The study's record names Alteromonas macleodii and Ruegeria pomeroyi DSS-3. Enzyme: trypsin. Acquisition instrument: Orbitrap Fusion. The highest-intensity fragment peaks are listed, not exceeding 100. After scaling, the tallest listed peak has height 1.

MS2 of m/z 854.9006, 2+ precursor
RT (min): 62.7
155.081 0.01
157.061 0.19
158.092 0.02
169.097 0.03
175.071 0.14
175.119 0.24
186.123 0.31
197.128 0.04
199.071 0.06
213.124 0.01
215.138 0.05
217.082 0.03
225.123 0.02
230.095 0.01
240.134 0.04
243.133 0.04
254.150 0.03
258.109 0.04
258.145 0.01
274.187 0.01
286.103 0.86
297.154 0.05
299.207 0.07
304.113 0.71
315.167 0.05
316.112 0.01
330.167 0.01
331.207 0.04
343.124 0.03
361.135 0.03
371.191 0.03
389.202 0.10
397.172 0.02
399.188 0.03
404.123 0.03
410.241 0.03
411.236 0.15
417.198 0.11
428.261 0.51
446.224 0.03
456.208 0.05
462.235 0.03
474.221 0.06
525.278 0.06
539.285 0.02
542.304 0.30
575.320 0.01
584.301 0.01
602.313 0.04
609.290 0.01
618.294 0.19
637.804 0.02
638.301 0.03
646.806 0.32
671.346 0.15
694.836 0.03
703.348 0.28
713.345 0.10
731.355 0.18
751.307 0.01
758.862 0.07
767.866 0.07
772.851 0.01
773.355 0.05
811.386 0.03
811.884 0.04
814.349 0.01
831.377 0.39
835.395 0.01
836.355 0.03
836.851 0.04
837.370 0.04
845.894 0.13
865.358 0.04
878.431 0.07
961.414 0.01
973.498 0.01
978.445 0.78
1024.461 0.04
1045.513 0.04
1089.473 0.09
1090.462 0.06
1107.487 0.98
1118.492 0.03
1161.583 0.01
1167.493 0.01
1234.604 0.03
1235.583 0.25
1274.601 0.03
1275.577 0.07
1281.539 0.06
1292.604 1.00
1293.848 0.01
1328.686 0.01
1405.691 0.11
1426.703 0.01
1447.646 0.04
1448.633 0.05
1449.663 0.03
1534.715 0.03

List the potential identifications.
  SSEIGKEFC(+57.02)ENPGVR (0.99)

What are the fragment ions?
155.081 int PG
157.061 b2-H2O
158.092 y1-NH3
175.071 b2
175.119 y1
186.123 int GK
199.071 int SE-H2O
215.138 int EI-CO
217.082 int SE
225.123 int EI-H2O
240.134 int KE-H2O
243.133 int EI
254.150 int PGV
258.145 int KE
274.187 y2
286.103 b3-H2O
297.154 int GKE-H2O
299.207 int IGK
304.113 b3
315.167 int GKE
330.167 int SEI
331.207 y3
389.202 a4
399.188 b4-H2O
404.123 int C(+57.02)EN
411.236 y4-NH3
417.198 b4
428.261 y4
446.224 a5
456.208 b5-H2O
462.235 int GKEF
474.221 b5
525.278 y5-NH3
542.304 y5
584.301 b6-H2O
602.313 b6
609.290 y10-H2O^2
618.294 y10^2
637.804 y11-H2O^2
638.301 y11-H2O^2 13C
646.806 y11^2
671.346 y6
694.836 y12-NH3^2
703.348 y12^2
713.345 b7-H2O
731.355 b7
758.862 y13-H2O^2
767.866 y13^2
811.386 y14^2
811.884 y14^2 13C
814.349 y7-NH3
831.377 y7
845.894 precursor-H2O^2
878.431 b8
961.414 y8-NH3
978.445 y8
1089.473 y9-H2O
1090.462 y9-NH3
1107.487 y9
1167.493 b10
1235.583 y10
1274.601 y11-H2O
1275.577 y11-NH3
1281.539 b11
1292.604 y11
1405.691 y12

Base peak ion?
m/z 1292.604 is labelled y11, which refers to the last 11 residues (GKEFCENPGVR), charge 1+.